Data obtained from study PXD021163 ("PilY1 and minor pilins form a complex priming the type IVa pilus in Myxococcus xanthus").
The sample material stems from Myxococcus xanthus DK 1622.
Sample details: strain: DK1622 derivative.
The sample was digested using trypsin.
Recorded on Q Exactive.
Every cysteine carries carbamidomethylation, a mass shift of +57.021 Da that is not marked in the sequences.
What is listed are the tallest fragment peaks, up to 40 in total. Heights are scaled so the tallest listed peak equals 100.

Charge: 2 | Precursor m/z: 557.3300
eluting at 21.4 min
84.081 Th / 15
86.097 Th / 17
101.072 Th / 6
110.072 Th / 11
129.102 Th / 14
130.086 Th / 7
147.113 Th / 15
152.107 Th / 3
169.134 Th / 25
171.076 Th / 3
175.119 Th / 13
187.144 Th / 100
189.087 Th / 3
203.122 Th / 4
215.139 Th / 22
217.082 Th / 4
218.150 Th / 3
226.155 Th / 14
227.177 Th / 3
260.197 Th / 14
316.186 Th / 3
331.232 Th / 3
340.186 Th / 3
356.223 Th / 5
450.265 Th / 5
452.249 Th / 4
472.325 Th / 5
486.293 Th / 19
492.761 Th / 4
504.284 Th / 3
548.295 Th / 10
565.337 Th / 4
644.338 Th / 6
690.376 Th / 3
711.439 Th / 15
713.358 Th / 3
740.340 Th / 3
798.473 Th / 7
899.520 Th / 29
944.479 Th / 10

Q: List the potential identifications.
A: TITSPKPELK, probability 99%

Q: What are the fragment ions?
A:
84.081: imm(K-NH3)
86.097: imm(L/I)
129.102: y1-H2O
130.086: y1-NH3
147.113: y1
171.076: internal-TS-H2O
187.144: a2
189.087: internal-TS
215.139: b2
226.155: internal-PK
260.197: y2
316.186: b3
340.186: internal-PEL
356.223: y6 2+
450.265: y8 2+
452.249: internal-PKPE
486.293: y4
565.337: internal-PKPEL
711.439: y6
798.473: y7
899.520: y8

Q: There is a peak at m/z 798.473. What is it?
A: The annotation at m/z 798.473 is y7, which stands for the last 7 residues (SPKPELK), charge 1+.

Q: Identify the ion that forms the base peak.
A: The identity of the m/z 187.144 peak is a2: the first 2 residues (TI), charge 1+, minus CO.